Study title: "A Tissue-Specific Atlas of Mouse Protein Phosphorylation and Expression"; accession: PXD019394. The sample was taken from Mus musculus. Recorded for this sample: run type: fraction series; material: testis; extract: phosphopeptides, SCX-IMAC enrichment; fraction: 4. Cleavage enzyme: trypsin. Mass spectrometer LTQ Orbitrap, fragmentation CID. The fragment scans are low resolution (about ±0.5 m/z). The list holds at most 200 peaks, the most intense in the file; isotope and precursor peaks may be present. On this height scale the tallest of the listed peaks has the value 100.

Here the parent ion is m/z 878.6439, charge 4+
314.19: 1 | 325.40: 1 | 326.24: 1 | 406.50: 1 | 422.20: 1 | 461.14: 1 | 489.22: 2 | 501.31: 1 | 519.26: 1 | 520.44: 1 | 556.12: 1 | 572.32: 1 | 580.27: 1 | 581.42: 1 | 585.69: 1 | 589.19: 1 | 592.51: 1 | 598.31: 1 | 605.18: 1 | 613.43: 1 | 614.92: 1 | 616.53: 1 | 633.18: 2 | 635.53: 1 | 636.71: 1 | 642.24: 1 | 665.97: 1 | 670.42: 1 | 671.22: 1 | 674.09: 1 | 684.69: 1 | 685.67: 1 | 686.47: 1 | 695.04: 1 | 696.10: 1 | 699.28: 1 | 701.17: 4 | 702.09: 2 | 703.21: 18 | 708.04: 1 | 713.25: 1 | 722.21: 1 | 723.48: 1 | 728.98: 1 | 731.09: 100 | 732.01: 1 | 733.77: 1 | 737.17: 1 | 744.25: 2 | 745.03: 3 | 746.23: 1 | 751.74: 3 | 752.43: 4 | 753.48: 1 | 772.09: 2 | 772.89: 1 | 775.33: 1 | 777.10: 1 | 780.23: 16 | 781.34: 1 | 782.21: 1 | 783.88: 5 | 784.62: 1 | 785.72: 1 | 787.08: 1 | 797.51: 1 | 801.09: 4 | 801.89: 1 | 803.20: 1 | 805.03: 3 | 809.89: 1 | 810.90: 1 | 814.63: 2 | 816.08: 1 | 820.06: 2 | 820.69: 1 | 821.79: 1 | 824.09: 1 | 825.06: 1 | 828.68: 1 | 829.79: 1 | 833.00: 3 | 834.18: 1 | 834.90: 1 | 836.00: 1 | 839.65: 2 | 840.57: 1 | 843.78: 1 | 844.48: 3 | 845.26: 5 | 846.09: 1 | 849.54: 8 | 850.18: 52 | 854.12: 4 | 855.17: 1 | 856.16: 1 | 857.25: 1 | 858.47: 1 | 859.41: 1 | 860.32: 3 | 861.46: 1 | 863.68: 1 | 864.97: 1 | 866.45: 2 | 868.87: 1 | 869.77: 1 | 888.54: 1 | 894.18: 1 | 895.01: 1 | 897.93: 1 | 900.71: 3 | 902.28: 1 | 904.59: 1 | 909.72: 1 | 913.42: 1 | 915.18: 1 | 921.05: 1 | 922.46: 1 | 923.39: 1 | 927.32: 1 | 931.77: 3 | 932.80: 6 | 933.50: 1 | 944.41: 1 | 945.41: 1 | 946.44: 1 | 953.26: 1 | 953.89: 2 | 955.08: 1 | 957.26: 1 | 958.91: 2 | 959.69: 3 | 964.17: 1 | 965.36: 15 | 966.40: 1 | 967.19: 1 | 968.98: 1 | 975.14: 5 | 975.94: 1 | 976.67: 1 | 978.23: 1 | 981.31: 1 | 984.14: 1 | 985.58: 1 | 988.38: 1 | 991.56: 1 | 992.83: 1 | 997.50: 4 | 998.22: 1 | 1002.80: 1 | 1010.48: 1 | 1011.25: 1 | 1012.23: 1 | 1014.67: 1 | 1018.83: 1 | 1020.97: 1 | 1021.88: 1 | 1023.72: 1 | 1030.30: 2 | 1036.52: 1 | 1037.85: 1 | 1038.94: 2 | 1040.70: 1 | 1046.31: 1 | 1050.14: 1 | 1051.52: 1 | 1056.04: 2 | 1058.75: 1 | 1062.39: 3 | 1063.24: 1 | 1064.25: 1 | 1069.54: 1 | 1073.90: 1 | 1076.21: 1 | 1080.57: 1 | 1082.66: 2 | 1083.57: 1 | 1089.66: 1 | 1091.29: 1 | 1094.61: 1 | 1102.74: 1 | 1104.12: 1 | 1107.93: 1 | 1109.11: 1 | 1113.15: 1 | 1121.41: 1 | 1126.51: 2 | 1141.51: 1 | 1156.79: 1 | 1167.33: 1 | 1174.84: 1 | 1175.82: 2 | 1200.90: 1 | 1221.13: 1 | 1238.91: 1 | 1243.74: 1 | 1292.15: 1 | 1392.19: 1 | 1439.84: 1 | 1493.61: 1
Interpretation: ASS[Phospho]PPPPPPSS[Phospho]PSSGASSSSLSMPVSLGWRDPSR selected as M+2, 45%; ASS[Phospho]PPPPPPS[Phospho]SPSSGASSSSLSMPVSLGWRDPSR selected as M+2, 10%; AS[Phospho]SPPPPPPSS[Phospho]PSSGASSSSLSMPVSLGWRDPSR selected as M+2, 10%; ASS[Phospho]PPPPPPSSPSS[Phospho]GASSSSLSMPVSLGWRDPSR selected as M+2, 5%
Too few site-determining ions to place the modification firmly.
Observed mass: 3510.546 Da (M+2 peak)
Explained peaks, assuming the first: 801.09 -> y14++, 844.48 -> y15++ +S, 931.77 -> y17++ +SS, 975.14 -> y18++ +S, 1038.94 -> y20++ +GA, 965.36 -> y28+++, 1062.39 -> y31+++ +PPP